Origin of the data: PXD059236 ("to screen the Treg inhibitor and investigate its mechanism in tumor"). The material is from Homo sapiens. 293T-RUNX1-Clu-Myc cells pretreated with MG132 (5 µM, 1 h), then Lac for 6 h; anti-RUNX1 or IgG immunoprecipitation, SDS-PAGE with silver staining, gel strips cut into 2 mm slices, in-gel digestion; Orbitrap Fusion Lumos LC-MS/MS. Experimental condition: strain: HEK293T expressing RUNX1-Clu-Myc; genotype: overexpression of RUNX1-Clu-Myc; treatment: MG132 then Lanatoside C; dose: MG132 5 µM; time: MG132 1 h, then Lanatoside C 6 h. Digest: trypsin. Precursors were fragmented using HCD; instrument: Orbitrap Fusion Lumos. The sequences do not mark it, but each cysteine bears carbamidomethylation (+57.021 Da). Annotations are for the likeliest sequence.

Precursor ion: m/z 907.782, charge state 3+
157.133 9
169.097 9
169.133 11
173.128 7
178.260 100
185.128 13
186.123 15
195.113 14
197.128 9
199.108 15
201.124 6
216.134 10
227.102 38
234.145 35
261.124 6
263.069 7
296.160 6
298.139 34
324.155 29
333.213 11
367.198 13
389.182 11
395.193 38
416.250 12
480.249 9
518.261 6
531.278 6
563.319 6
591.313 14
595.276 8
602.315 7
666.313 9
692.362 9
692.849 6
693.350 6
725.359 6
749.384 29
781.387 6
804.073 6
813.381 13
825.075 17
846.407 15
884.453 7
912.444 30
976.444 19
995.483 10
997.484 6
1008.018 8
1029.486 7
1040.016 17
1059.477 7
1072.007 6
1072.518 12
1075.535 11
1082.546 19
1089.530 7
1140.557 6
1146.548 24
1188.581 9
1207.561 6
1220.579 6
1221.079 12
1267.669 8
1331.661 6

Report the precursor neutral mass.
That works out to 2720.324 Da: (m/z − 1.00728) × 3.

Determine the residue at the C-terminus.
Lysine [K].

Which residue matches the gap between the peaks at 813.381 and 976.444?
The separation is 163.063, consistent with tyrosine (Y) at residue mass 163.063.

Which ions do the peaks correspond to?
{"234.145": "y_2", "333.213": "y_3", "480.249": "y_4", "595.276": "y_5", "298.139": "y_5^2", "666.313": "y_6", "813.381": "y_7", "976.444": "y_8", "1089.530": "y_9", "1146.548": "y_10", "1331.661": "y_12", "1072.007": "y_19^2", "1220.579": "y_22^2", "846.407": "y_23^3", "185.128": "b_2", "216.134": "y_2-H2O", "416.250": "y_4-CH4SO", "531.278": "y_5-CH4SO", "602.315": "y_6-CH4SO", "749.384": "y_7-CH4SO", "912.444": "y_8-CH4SO", "1082.546": "y_10-CH4SO", "1267.669": "y_12-CH4SO", "1040.016": "y_19-CH4SO^2", "1188.581": "y_22-CH4SO^2", "157.133": "a_2", "324.155": "internal PPE", "395.193": "internal APPE", "518.261": "internal PVTGY", "591.313": "internal PPEAPV", "1072.518": "y_19^2+i", "1221.079": "y_22^2+i"}

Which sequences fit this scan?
{"IAPPEAPVTGYM(ox)FGKGIYFADM(ox)VSK": "high, 99%"}